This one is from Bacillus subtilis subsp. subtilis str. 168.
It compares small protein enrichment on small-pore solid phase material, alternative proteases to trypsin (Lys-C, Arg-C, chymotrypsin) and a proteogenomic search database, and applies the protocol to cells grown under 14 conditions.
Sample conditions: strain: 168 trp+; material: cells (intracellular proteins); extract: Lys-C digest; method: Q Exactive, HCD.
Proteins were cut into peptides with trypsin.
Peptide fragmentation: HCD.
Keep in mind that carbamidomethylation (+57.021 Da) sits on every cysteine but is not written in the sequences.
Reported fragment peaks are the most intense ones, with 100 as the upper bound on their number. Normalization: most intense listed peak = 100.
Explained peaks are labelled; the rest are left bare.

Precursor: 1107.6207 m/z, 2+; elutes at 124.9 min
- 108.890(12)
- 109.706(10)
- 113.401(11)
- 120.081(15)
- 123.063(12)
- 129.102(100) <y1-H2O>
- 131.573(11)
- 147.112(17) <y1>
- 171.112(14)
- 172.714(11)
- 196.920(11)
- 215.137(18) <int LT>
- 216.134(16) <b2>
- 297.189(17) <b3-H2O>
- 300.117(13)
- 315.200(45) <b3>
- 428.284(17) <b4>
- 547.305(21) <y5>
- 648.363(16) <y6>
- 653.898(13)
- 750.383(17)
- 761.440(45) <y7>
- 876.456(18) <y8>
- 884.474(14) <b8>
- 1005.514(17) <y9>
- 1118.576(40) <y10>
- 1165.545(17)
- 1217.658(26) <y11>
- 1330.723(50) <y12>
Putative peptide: SKVIDNNIIVLEDLTLDTAK
Conf.: very likely
Modified residues: none; Formula: C97H168N24O34; Precursor error: +5.1 ppm; Bonds covered: 12 of 19; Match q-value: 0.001; Protein: Large ribosomal subunit protein uL4 (rplD, P42921); Position in protein: 116-135; Organism: Bacillus subtilis; Neutral mass: 2213.227 Da; Order not fixed by the main ion series: S1-K2, D5-I8, L16-A19